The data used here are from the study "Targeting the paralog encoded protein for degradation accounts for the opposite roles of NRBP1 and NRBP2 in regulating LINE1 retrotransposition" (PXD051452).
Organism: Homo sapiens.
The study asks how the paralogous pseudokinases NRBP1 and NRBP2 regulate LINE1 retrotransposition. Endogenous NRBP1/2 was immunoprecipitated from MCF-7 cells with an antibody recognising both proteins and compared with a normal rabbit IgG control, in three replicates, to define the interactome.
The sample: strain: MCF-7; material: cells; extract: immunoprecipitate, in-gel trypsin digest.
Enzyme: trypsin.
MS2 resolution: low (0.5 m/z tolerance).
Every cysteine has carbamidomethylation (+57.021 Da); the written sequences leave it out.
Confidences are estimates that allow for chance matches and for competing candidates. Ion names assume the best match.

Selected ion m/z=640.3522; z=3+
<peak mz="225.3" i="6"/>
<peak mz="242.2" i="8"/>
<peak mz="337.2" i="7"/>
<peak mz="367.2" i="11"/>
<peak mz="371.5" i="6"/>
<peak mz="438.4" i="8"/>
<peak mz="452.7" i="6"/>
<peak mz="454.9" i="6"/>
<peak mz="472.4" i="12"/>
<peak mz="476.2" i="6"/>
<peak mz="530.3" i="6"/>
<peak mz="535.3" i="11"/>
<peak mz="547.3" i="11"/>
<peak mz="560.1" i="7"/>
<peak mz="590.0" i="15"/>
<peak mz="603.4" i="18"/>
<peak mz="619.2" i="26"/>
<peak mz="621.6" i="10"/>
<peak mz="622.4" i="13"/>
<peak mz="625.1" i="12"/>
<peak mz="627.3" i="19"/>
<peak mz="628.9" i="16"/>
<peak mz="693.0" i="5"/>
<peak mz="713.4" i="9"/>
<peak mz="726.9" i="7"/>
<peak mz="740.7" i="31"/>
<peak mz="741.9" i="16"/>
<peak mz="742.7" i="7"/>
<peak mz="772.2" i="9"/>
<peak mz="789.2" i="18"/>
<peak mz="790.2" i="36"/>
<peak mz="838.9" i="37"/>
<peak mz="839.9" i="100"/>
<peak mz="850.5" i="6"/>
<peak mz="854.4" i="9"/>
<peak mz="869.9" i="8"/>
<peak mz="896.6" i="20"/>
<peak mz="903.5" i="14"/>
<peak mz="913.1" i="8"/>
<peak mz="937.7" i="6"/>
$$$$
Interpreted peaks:
472.4	y4
371.5	y7++ +GPD
937.7	y9 +PV
619.2	y11++ +HM[+31.9898]
740.7	y13++ +LE
790.2	y14++ +V
839.9	y15++ +V
560.1	y15+++
903.5	y16++ +Q
242.2	b2 +LQ
590.0	b10++
225.3	b2-NH3
535.3	b5-H2O
Likeliest peptide: LQVVLEHM[+31.9898]PVGPDAILR (85%)
Molecular formula: C85H143N23O25S | Calculated monoisotopic mass: 1918.0346 Da | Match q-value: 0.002 | Source protein: Large proline-rich protein BAG6 (BAG6, P46379) | Residues whose order the peaks leave open: L5-E6, H7-M8, P9-V10, G11-D13, A14-R17